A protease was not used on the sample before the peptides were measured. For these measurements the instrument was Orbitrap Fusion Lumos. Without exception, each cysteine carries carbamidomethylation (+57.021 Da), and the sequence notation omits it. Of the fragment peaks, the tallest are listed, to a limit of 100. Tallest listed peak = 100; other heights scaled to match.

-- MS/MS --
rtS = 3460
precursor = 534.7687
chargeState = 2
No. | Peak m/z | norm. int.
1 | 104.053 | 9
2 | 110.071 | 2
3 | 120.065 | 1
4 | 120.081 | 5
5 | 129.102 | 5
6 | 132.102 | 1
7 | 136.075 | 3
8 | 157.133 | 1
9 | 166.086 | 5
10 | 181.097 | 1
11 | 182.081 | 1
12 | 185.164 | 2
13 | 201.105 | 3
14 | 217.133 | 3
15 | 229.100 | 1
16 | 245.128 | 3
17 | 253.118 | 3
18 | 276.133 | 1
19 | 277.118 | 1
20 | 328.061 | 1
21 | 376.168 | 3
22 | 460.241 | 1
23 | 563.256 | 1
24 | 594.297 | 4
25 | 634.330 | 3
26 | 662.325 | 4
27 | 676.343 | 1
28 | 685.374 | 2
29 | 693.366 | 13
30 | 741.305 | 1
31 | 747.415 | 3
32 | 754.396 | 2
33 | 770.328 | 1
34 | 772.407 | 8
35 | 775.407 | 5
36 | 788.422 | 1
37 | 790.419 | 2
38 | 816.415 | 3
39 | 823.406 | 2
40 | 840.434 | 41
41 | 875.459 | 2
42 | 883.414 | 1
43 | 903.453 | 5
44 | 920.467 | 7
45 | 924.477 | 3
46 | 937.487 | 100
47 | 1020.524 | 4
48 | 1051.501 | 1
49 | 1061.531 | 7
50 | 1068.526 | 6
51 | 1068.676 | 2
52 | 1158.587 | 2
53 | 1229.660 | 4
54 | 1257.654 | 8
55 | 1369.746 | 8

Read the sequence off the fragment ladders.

With a charge of 2+, the precursor at m/z 534.7687 amounts to 1067.523 Da as a neutral molecule.

y ladder as read from the C-terminus, with water plus a proton (19.018) as the base:
y1 166.086: +147.068 = F
y2 253.118: +87.032 = S
y 594.297: +341.179 = an unresolved gap
y 693.366: +99.069 = V
y 840.434: +147.068 = F
y 937.487: +97.053 = P
The last y ion falls 131.04 short of MH+, which corresponds to M

b series read N-terminus first; origin at a proton (1.007):
b2 229.100: +228.093 = maybe D + L/I, or E + V, or M + P, or N + N; order not shown
b3 376.168: +147.068 = F
b 816.415: +440.247 = an unresolved gap
b 903.453: +87.038 = S
Going from the last b ion to the whole peptide (MH+ minus water): 147.07 = F

Together the steps give MPFV[341.179]SF, with each open stretch written as its mass.

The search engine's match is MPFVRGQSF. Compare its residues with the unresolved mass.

341.179 Da is RGQ, whose residues add up to 341.181.
Total: 1067.522 Da calculated, 1067.523 Da from the precursor.

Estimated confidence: 0.99
Fragment ions: 166.09 -> y1 +F; 253.12 -> y2 +S; 594.30 -> y5 +RGQ; 693.37 -> y6 +V; 840.43 -> y7 +F; 937.49 -> y8 +P; 229.10 -> b2 +MP; 376.17 -> b3 +F; 816.42 -> b7; 903.45 -> b8 +S; 676.34 -> y6-17; 823.41 -> y7-17; 920.47 -> y8-17; 460.24 -> y8-18^2; 201.11 -> a2; 788.42 -> a7; 875.46 -> a8; 1068.53 -> precursor; 217.13 -> int(PF-28); 245.13 -> int(PF); 685.37 -> int(PFVRGQ); 104.05 -> imm M; 120.08 -> imm F